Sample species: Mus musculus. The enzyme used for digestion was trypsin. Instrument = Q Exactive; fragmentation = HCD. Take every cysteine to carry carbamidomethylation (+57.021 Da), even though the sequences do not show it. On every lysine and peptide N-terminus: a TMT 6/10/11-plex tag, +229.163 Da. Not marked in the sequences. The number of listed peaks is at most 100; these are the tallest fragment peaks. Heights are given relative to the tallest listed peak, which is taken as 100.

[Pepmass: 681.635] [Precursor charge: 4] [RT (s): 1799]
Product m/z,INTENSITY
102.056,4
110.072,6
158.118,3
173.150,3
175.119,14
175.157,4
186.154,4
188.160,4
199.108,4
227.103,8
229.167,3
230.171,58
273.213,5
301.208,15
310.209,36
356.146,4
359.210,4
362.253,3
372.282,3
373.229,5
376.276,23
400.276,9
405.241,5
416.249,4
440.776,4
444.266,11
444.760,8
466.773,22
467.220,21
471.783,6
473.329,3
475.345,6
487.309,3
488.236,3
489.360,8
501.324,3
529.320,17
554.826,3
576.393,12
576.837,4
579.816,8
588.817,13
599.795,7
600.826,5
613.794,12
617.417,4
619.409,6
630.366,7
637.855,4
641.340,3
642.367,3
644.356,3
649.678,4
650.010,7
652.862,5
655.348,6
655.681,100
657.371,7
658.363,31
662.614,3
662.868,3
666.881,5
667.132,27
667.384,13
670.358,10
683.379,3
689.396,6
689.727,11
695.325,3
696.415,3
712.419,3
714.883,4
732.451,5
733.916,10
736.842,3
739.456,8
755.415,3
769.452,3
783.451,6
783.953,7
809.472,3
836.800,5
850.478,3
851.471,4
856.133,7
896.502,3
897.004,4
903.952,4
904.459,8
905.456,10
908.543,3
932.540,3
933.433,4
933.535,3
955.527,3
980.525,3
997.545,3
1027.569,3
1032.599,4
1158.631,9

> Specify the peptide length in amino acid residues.
Residue count: 18.

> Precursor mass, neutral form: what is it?
Neutral mass: 2722.511 Da; formula: (m/z − 1.00728) × 4.

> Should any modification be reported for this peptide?
No, there is none to report.

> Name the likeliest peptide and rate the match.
{"AVEEPPQKEVPETPDSKR": 0.99}

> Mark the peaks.
imm(E) 102.056; y1 175.119; whole tag 230.171; a1 273.213; b1 301.208; y3(2+) 310.209; internal EEP 356.146; y4-NH3(2+) 359.210; a2 372.282; b2 400.276; y5(2+) 416.249; y6(2+) 466.773; a3 501.324; b3 529.320; y8(2+) 579.816; y3 619.409; a4 630.366; b4 658.363; y14(3+) 689.396; y14(3+) M+1 689.727; internal PQKE 712.419; b9(2+) 733.916; b5 755.415; b10(2+) 783.451; b10(2+) M+1 783.953; internal PPQKE 809.472; b17(3+) 850.478; b12(2+) 896.502; b12(2+) M+1 897.004; internal PPQKEV 908.543; y6 932.540; b7 980.525; y8 1158.631

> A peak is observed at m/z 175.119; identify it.
The ion observed at m/z 175.119 is y1. It represents the last residue (R), charge 1+.

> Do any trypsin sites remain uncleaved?
Number missed: 2, directly after K8 and K17.

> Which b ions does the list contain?
b1, b2, b3, b4, b5, b7, b9, b10, b12 and b17.